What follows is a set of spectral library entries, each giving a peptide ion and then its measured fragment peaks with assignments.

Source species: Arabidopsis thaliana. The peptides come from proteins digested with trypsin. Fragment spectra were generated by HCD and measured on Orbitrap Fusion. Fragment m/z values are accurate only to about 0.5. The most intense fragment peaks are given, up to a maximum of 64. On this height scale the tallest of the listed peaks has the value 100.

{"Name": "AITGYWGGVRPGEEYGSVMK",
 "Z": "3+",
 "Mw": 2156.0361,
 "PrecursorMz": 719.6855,
 "masses": [278.2, 286.3, 303.3, 325.2, 331.3, 377.1, 393.1, 408.3, 521.5, 522.5, 532.3, 545.9, 607.4, 618.6, 627.3, 653.3, 653.9, 674.1, 688.7, 705.3, 713.7, 733.4, 733.9, 734.5, 735.3, 742.4, 748.5, 749.0, 789.4, 790.6, 791.6, 806.6, 809.6, 818.7, 822.4, 826.7, 827.3, 828.6, 840.5, 845.0, 876.6, 891.7, 908.4, 909.2, 928.0, 933.6, 936.4, 937.0, 937.7, 938.8, 946.5, 957.5, 972.5, 976.6, 977.6, 978.6, 987.2, 988.0, 988.7, 992.1, 1089.5, 1188.7, 1380.9, 1392.8],
 "heights": [10, 4, 5, 5, 5, 6, 4, 4, 6, 5, 5, 9, 5, 7, 4, 4, 8, 4, 8, 14, 9, 5, 31, 23, 8, 4, 10, 6, 8, 4, 5, 4, 5, 9, 5, 46, 62, 5, 4, 7, 4, 7, 22, 14, 5, 4, 12, 29, 19, 9, 5, 5, 6, 14, 10, 8, 40, 100, 8, 4, 5, 8, 4, 4],
 "assignment": ["y(2)", "b(3)", "", "b(4)-H2O", "", "y(3)", "", "", "", "", "", "", "", "", "", "", "", "", "", "y(13)^2+", "p-H2O^3+", "y(14)^2+", "", "", "", "", "", "", "", "", "", "", "", "b(15)^2+", "", "y(15)^2+", "", "", "", "", "", "", "", "", "", "", "y(17)^2+", "", "", "", "", "", "", "", "", "", "y(18)^2+", "", "", "", "", "", "", ""]}
Confidence in the match: confident